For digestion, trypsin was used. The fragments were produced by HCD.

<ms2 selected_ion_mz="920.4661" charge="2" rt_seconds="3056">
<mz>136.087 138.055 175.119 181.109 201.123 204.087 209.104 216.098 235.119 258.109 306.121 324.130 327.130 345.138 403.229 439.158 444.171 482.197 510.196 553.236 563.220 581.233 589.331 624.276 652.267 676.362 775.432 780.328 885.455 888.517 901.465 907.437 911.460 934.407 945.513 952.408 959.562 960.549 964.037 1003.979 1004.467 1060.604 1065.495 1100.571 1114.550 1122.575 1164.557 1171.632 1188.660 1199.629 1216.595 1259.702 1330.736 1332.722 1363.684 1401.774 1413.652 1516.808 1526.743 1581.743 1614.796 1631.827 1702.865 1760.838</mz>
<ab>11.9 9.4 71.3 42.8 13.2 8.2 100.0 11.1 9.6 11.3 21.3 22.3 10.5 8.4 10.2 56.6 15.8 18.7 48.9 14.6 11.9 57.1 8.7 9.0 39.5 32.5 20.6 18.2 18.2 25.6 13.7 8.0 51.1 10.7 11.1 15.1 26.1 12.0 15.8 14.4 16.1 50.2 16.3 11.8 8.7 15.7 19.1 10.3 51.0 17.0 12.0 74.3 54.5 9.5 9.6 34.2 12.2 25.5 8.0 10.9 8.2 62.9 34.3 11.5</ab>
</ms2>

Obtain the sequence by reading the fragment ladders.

Converting the precursor at m/z 920.4661 (2+) to neutral mass gives 1838.918 Da.

y fragments, read from the C-terminus, starting with one water and one proton (19.018):
y1 175.119: +156.101 = R
y3 403.229: +228.110 = possibly D + L/I, or E + V, or M + P
y5 589.331: +186.102 = possibly S + V
y6 676.362: +87.031 = S
y7 775.432: +99.070 = V
y8 888.517: +113.085 = L/I
y9 959.562: +71.045 = A
y10 1060.604: +101.042 = T
y11 1188.660: +128.056 = Q
y12 1259.702: +71.042 = A
y13 1330.736: +71.034 = A
y14 1401.774: +71.038 = A
y15 1516.808: +115.034 = D
y16 1631.827: +115.019 = D
y17 1702.865: +71.038 = A
The gap from the last y ion to the whole peptide (MH+) is 137.06, which corresponds to H

The b ladder begins at 1.007 (a proton) and is read from the N-terminus:
b2 209.104: +208.097 = possibly A + H
b3 324.130: +115.026 = D
b4 439.158: +115.028 = D
b5 510.196: +71.038 = A
b6 581.233: +71.037 = A
b7 652.267: +71.034 = A
b8 780.328: +128.061 = Q
b10 952.408: +172.080 = possibly A + T
b11 1065.495: +113.087 = L/I
b12 1164.557: +99.062 = V

Partial sequence: HADDAAAQTALVS[186.102][228.110]R. Each L may be isoleucine.

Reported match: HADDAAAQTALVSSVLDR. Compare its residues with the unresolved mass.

The gap of 186.102 is SV, calculated 186.100.
The gap of 228.110 is LD, calculated 228.111.
Peptide mass: 1838.912 Da (calculated).

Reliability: very high
Assignments:
y1 175.119
a2 181.109
b2 209.104
int DAA 258.109
b3-H2O 306.121
b3 324.130
y3 403.229
b4 439.158
a5 482.197
b5 510.196
a6 553.236
b6-H2O 563.220
b6 581.233
y5 589.331
a7 624.276
b7 652.267
y6 676.362
y7 775.432
b8 780.328
y8 888.517
precursor-H2O 2+ 911.460
b10-H2O 934.407
b10 952.408
y9 959.562
y10 1060.604
b11 1065.495
b12 1164.557
y11-NH3 1171.632
y11 1188.660
y12 1259.702
y13 1330.736
y14 1401.774
y15 1516.808
y16-NH3 1614.796
y16 1631.827
y17 1702.865